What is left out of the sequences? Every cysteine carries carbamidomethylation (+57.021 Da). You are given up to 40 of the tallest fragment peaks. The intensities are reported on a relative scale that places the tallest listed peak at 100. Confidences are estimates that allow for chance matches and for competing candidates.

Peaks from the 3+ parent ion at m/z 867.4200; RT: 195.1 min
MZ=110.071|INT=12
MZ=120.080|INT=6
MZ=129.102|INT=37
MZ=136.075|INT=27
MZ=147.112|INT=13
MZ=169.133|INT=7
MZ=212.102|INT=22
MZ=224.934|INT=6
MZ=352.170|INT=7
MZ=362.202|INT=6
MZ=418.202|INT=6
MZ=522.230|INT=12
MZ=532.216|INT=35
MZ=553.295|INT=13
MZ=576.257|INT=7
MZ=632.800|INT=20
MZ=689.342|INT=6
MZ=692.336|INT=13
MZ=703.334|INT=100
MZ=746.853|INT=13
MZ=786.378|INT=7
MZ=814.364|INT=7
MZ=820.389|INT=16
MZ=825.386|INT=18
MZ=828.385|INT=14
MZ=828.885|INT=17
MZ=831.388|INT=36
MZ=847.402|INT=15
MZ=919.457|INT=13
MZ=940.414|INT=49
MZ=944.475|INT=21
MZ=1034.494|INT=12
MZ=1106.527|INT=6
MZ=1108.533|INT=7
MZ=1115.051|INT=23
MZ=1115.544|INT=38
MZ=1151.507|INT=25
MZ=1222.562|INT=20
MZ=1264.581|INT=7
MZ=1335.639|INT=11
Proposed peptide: DREMPPVDPNILDYIQPSTQDR picked at isotope +1
ID confidence: 0.90
Runners-up: nothing close
Mods: none
Formula: C111H175N31O39S
Explained intensity: 66%
Protein's organism: Homo sapiens
Stretches of unproven order: D1-M4, P5-V7, P9-N10, P17-T19, Q20-R22
Peak annotations:
MZ=110.071|INT=12 ?
MZ=120.080|INT=6 ?
MZ=129.102|INT=37 ?
MZ=136.075|INT=27 Imm-Y
MZ=147.112|INT=13 ?
MZ=169.133|INT=7 ?
MZ=212.102|INT=22 int(PN)
MZ=224.934|INT=6 ?
MZ=352.170|INT=7 y6^2
MZ=362.202|INT=6 ?
MZ=418.202|INT=6 y3
MZ=522.230|INT=12 ?
MZ=532.216|INT=35 b4
MZ=553.295|INT=13 int(PNILD)
MZ=576.257|INT=7 b10^2
MZ=632.800|INT=20 b11^2
MZ=689.342|INT=6 b12^2
MZ=692.336|INT=13 ?
MZ=703.334|INT=100 y6
MZ=746.853|INT=13 b13^2
MZ=786.378|INT=7 ?
MZ=814.364|INT=7 y7-17
MZ=820.389|INT=16 ?
MZ=825.386|INT=18 b7
MZ=828.385|INT=14 b14^2
MZ=828.885|INT=17 b14^2 13C
MZ=831.388|INT=36 y7
MZ=847.402|INT=15 ?
MZ=919.457|INT=13 ?
MZ=940.414|INT=49 b8
MZ=944.475|INT=21 y8
MZ=1034.494|INT=12 ?
MZ=1106.527|INT=6 ?
MZ=1108.533|INT=7 ?
MZ=1115.051|INT=23 ?
MZ=1115.544|INT=38 ?
MZ=1151.507|INT=25 b10
MZ=1222.562|INT=20 y10
MZ=1264.581|INT=7 b11
MZ=1335.639|INT=11 y11

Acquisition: Taxon: Homo sapiens. Sample conditions: strain: K562; material: nuclei; treatment: UV crosslinking; dose: 0.4 J/cm2 UVC; extract: serial poly(A) RNA interactome capture; method: nanoLC-MS/MS Q Exactive Plus, data-dependent; fraction: strong anion exchange pH 3. Protein cleavage by trypsin. Fragmentation type: HCD.